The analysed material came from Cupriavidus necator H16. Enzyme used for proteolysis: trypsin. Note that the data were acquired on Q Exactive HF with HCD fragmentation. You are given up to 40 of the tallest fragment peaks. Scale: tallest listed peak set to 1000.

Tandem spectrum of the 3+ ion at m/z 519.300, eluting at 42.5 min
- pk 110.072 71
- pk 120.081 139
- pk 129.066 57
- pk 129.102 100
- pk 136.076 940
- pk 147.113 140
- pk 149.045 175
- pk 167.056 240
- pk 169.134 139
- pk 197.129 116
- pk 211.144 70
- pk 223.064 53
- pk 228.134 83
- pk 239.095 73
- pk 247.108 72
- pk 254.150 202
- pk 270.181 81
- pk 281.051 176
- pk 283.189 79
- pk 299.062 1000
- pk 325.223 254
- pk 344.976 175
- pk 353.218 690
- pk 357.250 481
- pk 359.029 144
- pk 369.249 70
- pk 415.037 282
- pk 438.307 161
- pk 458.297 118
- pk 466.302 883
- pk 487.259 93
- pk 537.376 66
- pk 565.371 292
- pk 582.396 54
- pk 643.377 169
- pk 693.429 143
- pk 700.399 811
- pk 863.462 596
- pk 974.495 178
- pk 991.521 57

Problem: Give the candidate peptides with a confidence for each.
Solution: PVGVIVQYGGQTPLK - firm, 99%

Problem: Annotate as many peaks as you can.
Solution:
y1-H2O	129.102
Y immonium	136.076
y1	147.113
a2	169.134
b2	197.129
internal-PL	211.144
internal-VQ	228.134
b3	254.150
internal-GVI	270.181
a4	325.223
b4	353.218
y3	357.250
internal-VGVI	369.249
a5	438.307
y4	458.297
b5	466.302
y9-H2O++	487.259
a6	537.376
b6	565.371
y6	643.377
b7	693.429
y7	700.399
y8	863.462
y9-NH3	974.495
y9	991.521